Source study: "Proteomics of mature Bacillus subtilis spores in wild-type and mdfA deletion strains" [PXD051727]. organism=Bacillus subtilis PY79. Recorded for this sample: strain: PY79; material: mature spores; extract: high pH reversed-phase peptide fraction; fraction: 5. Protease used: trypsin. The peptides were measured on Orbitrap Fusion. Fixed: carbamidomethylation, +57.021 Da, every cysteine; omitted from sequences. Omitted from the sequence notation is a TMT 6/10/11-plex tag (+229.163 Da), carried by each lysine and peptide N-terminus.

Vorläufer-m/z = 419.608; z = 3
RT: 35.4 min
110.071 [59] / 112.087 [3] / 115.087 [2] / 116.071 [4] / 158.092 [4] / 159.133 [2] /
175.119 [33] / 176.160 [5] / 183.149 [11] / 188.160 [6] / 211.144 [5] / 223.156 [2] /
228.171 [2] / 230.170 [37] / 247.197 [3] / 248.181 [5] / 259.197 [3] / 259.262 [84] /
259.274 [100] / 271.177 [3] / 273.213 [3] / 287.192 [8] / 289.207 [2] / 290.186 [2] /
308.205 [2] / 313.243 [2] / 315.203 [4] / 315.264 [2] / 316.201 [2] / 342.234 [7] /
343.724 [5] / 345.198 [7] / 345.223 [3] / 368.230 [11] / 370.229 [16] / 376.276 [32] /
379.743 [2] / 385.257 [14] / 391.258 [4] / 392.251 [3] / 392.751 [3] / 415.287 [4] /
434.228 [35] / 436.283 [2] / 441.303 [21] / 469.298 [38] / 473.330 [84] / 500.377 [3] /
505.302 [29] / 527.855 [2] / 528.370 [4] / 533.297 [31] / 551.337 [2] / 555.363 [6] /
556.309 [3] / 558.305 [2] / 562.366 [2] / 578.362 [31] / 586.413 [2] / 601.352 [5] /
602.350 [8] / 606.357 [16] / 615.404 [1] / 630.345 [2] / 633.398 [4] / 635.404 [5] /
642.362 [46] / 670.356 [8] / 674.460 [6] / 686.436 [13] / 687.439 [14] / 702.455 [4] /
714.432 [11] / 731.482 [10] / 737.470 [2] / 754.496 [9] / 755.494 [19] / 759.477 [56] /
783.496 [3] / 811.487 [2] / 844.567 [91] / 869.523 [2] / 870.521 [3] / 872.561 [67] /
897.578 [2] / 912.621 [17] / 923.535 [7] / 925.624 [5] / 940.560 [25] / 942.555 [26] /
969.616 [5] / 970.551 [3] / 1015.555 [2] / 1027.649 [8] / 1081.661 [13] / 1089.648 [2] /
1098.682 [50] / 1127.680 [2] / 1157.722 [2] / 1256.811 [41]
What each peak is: 175.12 = y1 +R | 385.26 = y3 +PI | 555.36 = y5 +GI | 912.62 = y6 +K | 345.20 = b1 +D | 702.46 = b2 +K | 759.48 = b3 +G | 872.56 = b4 +I | 969.62 = b5 +P | 158.09 = y1-NH3 | 271.18 = y2-NH3 | 368.23 = y3-NH3 | 674.46 = a2 | 731.48 = a3 | 844.57 = a4 | 1256.81 = parent | 112.09 = immonium R-NH3 | 230.17 = cleaved tag
Shortlist:
* DKGIPIR | very strong, 99%
Formula: C51[13C]8H103N13[15N]2O14 | Theoretical neutral mass: 1255.8018 Da | Intensity explained: 29% | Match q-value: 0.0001 | Protein: 4-hydroxy-3-methylbut-2-en-1-yl diphosphate synthase (flavodoxin) (ispG, P54482) | Position in protein: 127-133 | Protein's organism: Bacillus subtilis